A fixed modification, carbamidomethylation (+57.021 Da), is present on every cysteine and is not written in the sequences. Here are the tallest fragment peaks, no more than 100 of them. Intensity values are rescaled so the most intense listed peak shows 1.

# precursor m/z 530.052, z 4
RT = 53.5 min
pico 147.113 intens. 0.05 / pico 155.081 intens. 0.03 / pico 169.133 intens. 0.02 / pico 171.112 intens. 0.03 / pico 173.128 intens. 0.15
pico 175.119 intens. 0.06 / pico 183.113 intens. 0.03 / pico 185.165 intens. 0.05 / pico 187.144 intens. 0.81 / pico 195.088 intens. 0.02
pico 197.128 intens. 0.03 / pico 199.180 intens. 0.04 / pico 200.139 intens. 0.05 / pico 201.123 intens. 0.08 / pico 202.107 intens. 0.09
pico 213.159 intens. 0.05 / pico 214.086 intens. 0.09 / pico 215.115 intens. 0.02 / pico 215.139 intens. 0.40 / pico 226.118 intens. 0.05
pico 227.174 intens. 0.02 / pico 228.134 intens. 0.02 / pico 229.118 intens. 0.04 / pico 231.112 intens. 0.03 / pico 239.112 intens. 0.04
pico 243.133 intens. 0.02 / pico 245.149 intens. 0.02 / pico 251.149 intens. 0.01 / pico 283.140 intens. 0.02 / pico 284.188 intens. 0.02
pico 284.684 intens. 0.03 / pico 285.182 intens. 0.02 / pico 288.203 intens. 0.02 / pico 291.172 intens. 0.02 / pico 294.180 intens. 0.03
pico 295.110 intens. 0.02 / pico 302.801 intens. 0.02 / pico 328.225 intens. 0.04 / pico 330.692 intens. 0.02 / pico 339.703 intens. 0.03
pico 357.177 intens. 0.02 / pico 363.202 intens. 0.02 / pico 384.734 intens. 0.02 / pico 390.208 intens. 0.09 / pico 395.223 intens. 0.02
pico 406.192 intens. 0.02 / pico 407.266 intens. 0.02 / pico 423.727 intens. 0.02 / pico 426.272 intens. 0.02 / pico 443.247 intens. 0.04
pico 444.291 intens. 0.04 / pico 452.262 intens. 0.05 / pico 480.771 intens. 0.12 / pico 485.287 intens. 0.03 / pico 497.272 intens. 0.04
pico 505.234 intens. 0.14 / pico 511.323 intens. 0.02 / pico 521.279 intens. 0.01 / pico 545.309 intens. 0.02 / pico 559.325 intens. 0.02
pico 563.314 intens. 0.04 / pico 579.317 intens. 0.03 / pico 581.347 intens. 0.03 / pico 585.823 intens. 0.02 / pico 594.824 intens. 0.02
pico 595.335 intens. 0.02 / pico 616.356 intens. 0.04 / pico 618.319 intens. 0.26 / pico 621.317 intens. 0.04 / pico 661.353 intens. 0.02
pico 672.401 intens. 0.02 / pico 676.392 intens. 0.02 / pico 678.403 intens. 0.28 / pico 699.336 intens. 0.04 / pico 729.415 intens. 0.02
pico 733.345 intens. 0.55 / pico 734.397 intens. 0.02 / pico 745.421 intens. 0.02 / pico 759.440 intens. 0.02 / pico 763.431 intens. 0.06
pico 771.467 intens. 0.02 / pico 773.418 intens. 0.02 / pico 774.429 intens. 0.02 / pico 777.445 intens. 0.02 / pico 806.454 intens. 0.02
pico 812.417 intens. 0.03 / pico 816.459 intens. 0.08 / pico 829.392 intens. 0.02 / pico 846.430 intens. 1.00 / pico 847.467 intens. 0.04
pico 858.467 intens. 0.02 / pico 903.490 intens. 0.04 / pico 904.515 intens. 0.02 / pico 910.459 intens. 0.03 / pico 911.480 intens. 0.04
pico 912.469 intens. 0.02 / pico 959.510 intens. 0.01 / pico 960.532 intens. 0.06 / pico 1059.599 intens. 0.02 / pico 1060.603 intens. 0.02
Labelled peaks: 175.119 = y1 | 288.203 = y2 | 444.291 = y4 | 581.347 = y5 | 678.403 = y6 | 339.703 = y6(2+) | 806.454 = y7 | 452.262 = y8(2+) | 960.532 = y9 | 480.771 = y9(2+) | 1059.599 = y10 | 594.824 = y11(2+) | 729.415 = y14(2+) | 201.123 = b2 | 563.314 = b5 | 330.692 = b6(2+) | 759.440 = b7 | 816.459 = b8 | 395.223 = y7-NH3(2+) | 585.823 = y11-H2O(2+) | 183.113 = b2-H2O | 545.309 = b5-H2O | 521.279 = b10-NH3(2+) | 173.128 = a2 | 1060.603 = y10 M+1
Best hit: SIAKYPVGIEVGPQPHGVLR - 0.99
Formula: C97H157N27O26 | Intensity explained: 20% | Taxon: Mus musculus | Observed mass: 2116.179 Da | Order not shown by the fragments: S1-I2, A3-Y5, G17-V18
Likely also present: TLLDIDNTR [z=2] - 215.139 = b2 | 390.208 = y3 | 443.247 = b4 | 505.234 = y4 | 618.319 = y5 | 733.345 = y6 | 846.430 = y7 | 959.510 = y8

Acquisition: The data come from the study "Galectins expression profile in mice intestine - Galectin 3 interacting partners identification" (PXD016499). Sampled organism(s): Mus musculus. Recorded for this sample: strain: C57BL/6; material: jejunum enterocytes. Proteins were digested with trypsin. The experiment used HCD for fragmentation.